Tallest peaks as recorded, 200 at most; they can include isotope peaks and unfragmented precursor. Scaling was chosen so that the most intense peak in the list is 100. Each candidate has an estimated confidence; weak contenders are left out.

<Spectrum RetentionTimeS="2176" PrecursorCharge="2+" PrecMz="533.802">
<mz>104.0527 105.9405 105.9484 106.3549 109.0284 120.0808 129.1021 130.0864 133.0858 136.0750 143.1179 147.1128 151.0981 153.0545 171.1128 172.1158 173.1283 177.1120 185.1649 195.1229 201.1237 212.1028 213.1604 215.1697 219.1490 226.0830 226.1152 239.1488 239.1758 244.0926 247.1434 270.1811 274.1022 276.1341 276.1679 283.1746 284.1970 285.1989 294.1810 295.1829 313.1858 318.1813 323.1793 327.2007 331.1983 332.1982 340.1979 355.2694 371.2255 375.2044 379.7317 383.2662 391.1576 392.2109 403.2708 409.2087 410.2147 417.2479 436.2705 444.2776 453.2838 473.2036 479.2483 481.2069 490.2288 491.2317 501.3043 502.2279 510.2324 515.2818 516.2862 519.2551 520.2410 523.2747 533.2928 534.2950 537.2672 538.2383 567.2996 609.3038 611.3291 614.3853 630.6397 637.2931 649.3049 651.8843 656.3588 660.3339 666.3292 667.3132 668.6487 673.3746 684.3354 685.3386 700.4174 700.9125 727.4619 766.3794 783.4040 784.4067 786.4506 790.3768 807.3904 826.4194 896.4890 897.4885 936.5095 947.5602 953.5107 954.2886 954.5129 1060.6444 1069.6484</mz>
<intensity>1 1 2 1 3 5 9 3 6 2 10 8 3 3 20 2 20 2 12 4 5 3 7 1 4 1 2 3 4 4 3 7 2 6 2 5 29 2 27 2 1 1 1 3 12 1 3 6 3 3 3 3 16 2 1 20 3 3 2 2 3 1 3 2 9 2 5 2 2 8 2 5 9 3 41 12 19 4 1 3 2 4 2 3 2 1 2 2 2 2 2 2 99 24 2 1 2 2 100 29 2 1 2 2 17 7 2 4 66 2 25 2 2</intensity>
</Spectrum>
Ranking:
* LGIVFQDFK [almost certain, 99%]
PTMs: none
Calculated mass: 1065.5859 Da
Share of listed intensity explained: 70%
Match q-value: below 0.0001
Peak assignments:
immonium F: 120.0808
y1-H2O: 129.1021
y1-NH3: 130.0864
a2: 143.1179
y1: 147.1128
b2: 171.1128
b2 isotope: 172.1158
int(IV-CO): 185.1649
int(IV): 213.1604
int(VF-CO): 219.1490
int(QD): 244.0926
int(VF): 247.1434
int(GIV): 270.1811
int(FQ): 276.1341
b3: 284.1970
b3 isotope: 285.1989
y2: 294.1810
y2 isotope: 295.1829
a4: 355.2694
int(VFQ): 375.2044
b4: 383.2662
y3: 409.2087
y3 isotope: 410.2147
int(GIVF): 417.2479
int(VFQD): 490.2288
int(VFQD) isotope: 491.2317
y4-H2O: 519.2551
y4-NH3: 520.2410
y4: 537.2672
y5-H2O: 666.3292
y5-NH3: 667.3132
y5: 684.3354
y5 isotope: 685.3386
y6-NH3: 766.3794
y6: 783.4040
y6 isotope: 784.4067
y7: 896.4890
y7 isotope: 897.4885
y8: 953.5107
y8 isotope: 954.5129

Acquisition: Organisms in this study: Cellulophaga lytica and Pseudosulfitobacter pseudonitzschiae. The study examines how coculture on agar affects the proteomes of the marine bacteria Pseudosulfitobacter pseudonitzschiae SW and Cellulophaga lytica PlyA2, which interact through microbial hitchhiking. Monocultures of each strain and cocultures were grown on rich marine agar, with four biological replicate plates per condition, and analysed by label-free shotgun proteomics. The sample: material: cells from agar colonies; medium: RMAR agar (1.2% agar). The proteins underwent trypsin digestion. The measurements used Orbitrap Exploris 480 as the mass spectrometer and HCD for fragmentation.